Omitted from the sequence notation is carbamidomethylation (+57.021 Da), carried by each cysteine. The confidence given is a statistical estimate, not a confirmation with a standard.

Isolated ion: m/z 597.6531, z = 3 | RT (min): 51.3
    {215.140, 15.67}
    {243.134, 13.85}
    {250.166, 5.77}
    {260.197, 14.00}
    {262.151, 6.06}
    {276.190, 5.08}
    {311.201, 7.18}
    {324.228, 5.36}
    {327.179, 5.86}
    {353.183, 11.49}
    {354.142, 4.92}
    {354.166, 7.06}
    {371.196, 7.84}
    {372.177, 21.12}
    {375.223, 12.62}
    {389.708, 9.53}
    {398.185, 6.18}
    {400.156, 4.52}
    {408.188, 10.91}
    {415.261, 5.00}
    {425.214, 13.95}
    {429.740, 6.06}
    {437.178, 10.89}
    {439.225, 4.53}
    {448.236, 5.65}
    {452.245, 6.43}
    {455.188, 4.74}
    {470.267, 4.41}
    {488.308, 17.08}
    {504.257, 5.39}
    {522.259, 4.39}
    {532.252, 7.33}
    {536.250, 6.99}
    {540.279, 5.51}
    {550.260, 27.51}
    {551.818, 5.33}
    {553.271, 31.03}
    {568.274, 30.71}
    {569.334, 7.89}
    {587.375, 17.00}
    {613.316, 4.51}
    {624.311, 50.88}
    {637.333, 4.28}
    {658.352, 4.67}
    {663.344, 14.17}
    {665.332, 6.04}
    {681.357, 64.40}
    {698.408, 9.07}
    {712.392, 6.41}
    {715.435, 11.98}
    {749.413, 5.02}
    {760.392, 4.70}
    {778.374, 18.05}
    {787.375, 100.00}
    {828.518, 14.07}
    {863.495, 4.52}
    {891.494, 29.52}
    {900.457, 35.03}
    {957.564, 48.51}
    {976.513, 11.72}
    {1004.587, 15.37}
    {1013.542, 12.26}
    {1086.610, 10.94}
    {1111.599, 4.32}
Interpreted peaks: TI internal 215.140, y2 262.151, ILP internal 324.228, b3 354.142, b7(2+) 389.708, y3-17 408.188, y3 425.214, b4-18 437.178, b4 455.188, y4-17 536.250, a5 540.279, b5-18 550.260, y4 553.271, b5 568.274, y5 624.311, b6-18 663.344, b6 681.357, b7-18 760.392, y6 787.375, a8 863.495, b8 891.494, y7 900.457, b9 1004.587, y8 1013.542
Potential peptides:
- EHSTILPLLYAQYSR (0.99)
Formula: C82H127N21O24 | Theoretical neutral mass: 1789.9363 Da | Share of listed intensity explained: 58% | Bond coverage: 11 of 14

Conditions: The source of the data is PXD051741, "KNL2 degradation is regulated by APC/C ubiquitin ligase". The sample was sourced from Arabidopsis thaliana. Sample details: extract: IgG bead affinity purification, in-gel tryptic digest. The protein sample was treated with trypsin for digestion. Note that the instrument was maXis.